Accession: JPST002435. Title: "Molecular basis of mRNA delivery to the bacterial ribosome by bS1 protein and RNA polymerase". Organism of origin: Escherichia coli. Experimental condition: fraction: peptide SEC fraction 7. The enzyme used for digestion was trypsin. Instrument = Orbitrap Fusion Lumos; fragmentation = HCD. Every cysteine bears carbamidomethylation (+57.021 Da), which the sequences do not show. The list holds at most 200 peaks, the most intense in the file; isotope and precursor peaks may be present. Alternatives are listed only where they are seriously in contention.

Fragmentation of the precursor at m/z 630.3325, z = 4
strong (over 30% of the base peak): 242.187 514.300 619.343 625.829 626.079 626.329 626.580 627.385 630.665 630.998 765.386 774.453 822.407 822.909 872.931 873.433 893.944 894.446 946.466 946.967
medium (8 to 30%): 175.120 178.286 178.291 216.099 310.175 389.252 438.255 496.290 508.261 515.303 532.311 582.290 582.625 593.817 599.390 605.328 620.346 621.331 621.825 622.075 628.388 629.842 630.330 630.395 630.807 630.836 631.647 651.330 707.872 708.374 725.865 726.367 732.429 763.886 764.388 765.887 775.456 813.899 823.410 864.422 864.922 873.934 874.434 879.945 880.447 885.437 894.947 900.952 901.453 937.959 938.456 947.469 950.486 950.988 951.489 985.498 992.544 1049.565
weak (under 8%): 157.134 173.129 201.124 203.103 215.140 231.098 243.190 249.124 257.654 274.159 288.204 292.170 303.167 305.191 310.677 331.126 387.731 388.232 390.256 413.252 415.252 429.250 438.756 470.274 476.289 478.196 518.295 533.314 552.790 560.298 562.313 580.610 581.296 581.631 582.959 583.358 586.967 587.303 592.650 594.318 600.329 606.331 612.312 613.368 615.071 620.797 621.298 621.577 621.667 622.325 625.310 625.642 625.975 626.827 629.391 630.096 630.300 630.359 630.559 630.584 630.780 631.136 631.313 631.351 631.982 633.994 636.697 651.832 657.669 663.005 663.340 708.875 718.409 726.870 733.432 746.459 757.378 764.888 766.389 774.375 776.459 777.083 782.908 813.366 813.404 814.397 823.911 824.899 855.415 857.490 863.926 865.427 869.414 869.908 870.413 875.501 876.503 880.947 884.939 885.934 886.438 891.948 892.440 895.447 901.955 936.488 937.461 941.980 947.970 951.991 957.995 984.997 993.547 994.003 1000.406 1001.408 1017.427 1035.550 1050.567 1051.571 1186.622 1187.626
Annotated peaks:
mz,ion
175.12,y1
288.20,y2
389.25,y3
532.31,y4
619.34,y5
310.18,y5^2
732.43,y6
992.54,y8
1049.57,y9
1186.62,y10
593.82,y10^2
651.33,y11^2
707.87,y12^2
765.39,y13^2
822.41,y14^2
872.93,y15^2
582.29,y15^3
946.47,y16^2
413.25,b3
514.30,b4
257.65,b4^2
627.39,b5
774.45,b6
387.73,b6^2
875.50,b7
438.26,b7^2
552.79,b9^2
763.89,b13^2
893.94,b15^2
950.49,b16^2
633.99,b16^3
994.00,b17^2
663.01,b17^3
813.40,y14-H2O^2
813.90,y14-NH3^2
863.93,y15-H2O^2
864.42,y15-NH3^2
937.46,y16-H2O^2
937.96,y16-NH3^2
496.29,b4-H2O
305.19,b5-H2O^2
857.49,b7-H2O
429.25,b7-H2O^2
600.33,b10-H2O^2
726.37,b12-H2O^2
884.94,b15-H2O^2
885.44,b15-NH3^2
941.98,b16-NH3^2
985.00,b17-H2O^2
985.50,b17-NH3^2
599.39,a5
746.46,a6
625.83,precursor-H2O^4
626.08,precursor-NH3^4
630.33,precursor^4
173.13,internal IS-CO
201.12,internal IS
203.10,internal SE[+14.0157]-CO
215.14,internal TL
216.10,internal TN
231.10,internal SE[+14.0157]
249.12,internal FT
331.13,internal TND
478.20,internal FTND
310.68,y5^2+i
388.23,b6^2+i
390.26,y3+i
438.76,b7^2+i
515.30,b4+i
533.31,y4+i
582.63,y15^3+i
582.96,y15^3+2i
594.32,y10^2+i
620.35,y5+i
626.33,precursor-NH3^4+i
626.58,precursor-NH3^4+2i
626.83,precursor-NH3^4+3i
628.39,b5+i
629.39,b5+2i
651.83,y11^2+i
663.34,b17^3+i
708.37,y12^2+i
708.88,y12^2+2i
726.87,b12-H2O^2+i
733.43,y6+i
764.39,b13^2+i
764.89,b13^2+2i
765.89,y13^2+i
766.39,y13^2+2i
775.46,b6+i
776.46,b6+2i
814.40,y14-NH3^2+i
822.91,y14^2+i
823.41,y14^2+2i
823.91,y14^2+3i
864.92,y15-NH3^2+i
865.43,y15-NH3^2+2i
873.43,y15^2+i
873.93,y15^2+2i
874.43,y15^2+3i
876.50,b7+i
885.93,b15-NH3^2+i
886.44,b15-NH3^2+2i
894.45,b15^2+i
894.95,b15^2+2i
895.45,b15^2+3i
938.46,y16-NH3^2+i
946.97,y16^2+i
947.47,y16^2+2i
947.97,y16^2+3i
950.99,b16^2+i
951.49,b16^2+2i
951.99,b16^2+3i
993.55,y8+i
1050.57,y9+i
1051.57,y9+2i
1187.63,y10+i
Candidate peptides:
  RIE[+14.0157]TLFTNDLDHGPYISE[+14.0157]TLR | weak
  R[+14.0157]IETLFTNDLDHGPYISE[+14.0157]TLR | very weak
The peaks do not settle the modification site.
Protein: DNA-directed RNA polymerase subunit beta (rpoB, P0A8V4)
Residues: 332-352
Species: Escherichia coli
Neutral mass: 2517.301 Da